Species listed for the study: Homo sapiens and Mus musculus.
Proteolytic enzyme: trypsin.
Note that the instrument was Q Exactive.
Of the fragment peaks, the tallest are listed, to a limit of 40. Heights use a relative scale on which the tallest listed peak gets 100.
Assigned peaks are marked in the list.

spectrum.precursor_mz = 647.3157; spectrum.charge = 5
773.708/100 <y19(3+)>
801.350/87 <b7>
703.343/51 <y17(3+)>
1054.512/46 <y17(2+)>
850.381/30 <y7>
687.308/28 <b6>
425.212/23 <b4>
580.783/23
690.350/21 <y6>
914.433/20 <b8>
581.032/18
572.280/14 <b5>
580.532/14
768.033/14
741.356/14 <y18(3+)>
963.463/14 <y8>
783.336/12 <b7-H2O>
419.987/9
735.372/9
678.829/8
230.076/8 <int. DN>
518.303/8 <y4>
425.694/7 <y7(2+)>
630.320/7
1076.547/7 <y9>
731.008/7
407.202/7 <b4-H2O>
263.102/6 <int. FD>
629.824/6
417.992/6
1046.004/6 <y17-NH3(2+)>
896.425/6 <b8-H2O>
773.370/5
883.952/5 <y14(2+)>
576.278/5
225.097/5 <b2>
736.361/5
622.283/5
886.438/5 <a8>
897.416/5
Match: HSTVFDNLPNPEDRKNYELLC[+57.0215]GDNTRK
Confidence: firm, 99%
Mods: carbamidomethylation on C21 | Calculated monoisotopic mass: 3231.5367 Da | Error: +1.7 ppm | Share of listed intensity explained: 78% | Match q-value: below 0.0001 | Species: Bos taurus | Observed mass: 3231.542 Da